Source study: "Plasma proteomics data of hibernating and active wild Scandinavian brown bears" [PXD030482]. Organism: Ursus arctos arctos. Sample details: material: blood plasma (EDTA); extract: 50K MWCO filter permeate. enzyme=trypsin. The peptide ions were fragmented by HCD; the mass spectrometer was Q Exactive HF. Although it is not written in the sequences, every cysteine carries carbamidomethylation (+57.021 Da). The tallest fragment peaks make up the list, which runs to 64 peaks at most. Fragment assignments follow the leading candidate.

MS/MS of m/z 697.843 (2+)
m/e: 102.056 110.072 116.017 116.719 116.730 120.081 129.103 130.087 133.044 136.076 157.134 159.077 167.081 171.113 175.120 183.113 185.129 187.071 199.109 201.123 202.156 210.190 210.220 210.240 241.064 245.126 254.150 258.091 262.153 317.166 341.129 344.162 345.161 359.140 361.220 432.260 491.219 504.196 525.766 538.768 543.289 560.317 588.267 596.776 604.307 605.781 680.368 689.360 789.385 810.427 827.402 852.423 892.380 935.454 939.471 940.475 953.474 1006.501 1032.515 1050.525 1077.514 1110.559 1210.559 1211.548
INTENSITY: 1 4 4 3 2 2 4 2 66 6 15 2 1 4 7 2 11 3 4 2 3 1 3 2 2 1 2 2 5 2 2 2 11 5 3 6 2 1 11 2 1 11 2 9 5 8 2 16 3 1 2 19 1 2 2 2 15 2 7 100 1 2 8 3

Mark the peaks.
102.06 is imm. E | 133.04 is imm. C(cam) | 136.08 is imm. Y | 157.13 is a(2) | 171.11 is int(AV) | 175.12 is y(1) | 185.13 is b(2) | 199.11 is int(PT) | 245.13 is y(2)-17 | 258.09 is int(CP) | 262.15 is y(2) | 317.17 is a(3) | 341.13 is int(CPT-18) | 345.16 is b(3) | 359.14 is int(CPT) | 361.22 is y(3) | 432.26 is y(4) | 491.22 is int(PTYE) | 525.77 is y(9)^2+ | 543.29 is y(5)-17 | 560.32 is y(5) | 596.78 is y(10)-18^2+ | 605.78 is y(10)^2+ | 689.36 is y(6) | 852.42 is y(7) | 935.45 is y(8)-18 | 953.47 is y(8) | 1032.52 is y(9)-18 | 1050.53 is y(9) | 1210.56 is y(10)

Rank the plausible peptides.
ALCPTYEQAVSR - 99%

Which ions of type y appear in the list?
y1, y2, y3, y4, y5, y6, y7, y8, y9 and y10.